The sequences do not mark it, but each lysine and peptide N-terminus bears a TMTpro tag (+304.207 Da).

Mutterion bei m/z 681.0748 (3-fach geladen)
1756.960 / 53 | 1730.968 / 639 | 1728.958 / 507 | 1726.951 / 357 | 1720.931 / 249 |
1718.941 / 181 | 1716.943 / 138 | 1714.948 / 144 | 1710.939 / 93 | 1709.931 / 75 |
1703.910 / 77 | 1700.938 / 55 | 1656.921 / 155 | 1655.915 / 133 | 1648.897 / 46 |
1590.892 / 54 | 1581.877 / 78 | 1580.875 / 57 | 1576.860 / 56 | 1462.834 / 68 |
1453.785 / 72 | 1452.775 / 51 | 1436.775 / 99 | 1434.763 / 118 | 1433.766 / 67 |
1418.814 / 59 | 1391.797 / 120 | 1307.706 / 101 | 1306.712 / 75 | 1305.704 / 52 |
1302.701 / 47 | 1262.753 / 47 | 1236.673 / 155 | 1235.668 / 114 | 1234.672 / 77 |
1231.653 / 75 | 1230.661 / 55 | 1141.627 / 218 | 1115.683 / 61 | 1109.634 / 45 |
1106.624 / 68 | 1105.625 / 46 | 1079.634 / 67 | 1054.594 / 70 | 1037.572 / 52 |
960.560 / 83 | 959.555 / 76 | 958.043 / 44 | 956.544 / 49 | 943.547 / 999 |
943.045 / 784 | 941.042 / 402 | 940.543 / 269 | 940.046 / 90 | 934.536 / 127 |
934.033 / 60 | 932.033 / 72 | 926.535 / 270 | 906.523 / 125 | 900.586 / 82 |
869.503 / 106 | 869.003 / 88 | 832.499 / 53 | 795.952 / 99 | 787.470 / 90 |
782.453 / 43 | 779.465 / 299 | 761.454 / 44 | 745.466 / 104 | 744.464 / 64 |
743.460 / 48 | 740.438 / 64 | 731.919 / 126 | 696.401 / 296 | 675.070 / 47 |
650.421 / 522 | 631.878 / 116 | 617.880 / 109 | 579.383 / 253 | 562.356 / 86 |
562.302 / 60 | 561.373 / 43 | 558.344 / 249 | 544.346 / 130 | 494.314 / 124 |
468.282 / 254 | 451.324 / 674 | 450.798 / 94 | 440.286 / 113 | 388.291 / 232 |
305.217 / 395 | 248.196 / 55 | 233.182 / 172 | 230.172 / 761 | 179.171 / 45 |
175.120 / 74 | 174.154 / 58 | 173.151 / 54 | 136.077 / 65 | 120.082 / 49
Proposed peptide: YKSQFEAQK
Estimated probability: 0.99
Calculated mass: 2040.1826 Da; Intensity explained: 34%; Cleavages seen: 8 of 8; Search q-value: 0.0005; Precursor neutral mass: 2040.203 Da; Order taken from the database: none
Ion assignments: 120.082 (immonium F); 136.077 (immonium Y); 305.217 (intact tag); 440.286 (a1); 450.798 (b2 2+); 451.324 (y1); 468.282 (b1); 494.314 (b3 2+); 558.344 (b4 2+); 561.373 (y2-H2O); 562.356 (y2-NH3); 579.383 (y2); 631.878 (b5 2+); 650.421 (y3); 675.070 (prec-H2O 3+); 696.401 (b6 2+); 731.919 (b7 2+); 761.454 (y4-H2O); 779.465 (y4); 787.470 (y8 2+); 795.952 (b8 2+); 900.586 (b2); 926.535 (y5); 1037.572 (y6-NH3); 1054.594 (y6); 1115.683 (b4); 1141.627 (y7); 1262.753 (b5); 1391.797 (b6); 1462.834 (b7); 1590.892 (b8)

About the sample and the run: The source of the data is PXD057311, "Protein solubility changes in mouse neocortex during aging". Organism: Mus musculus. Recorded for this sample: run type: fraction series; material: neocortex; fraction: basic pH fraction 20. Digestion enzyme: trypsin. Measured on Orbitrap Exploris 480 (HCD).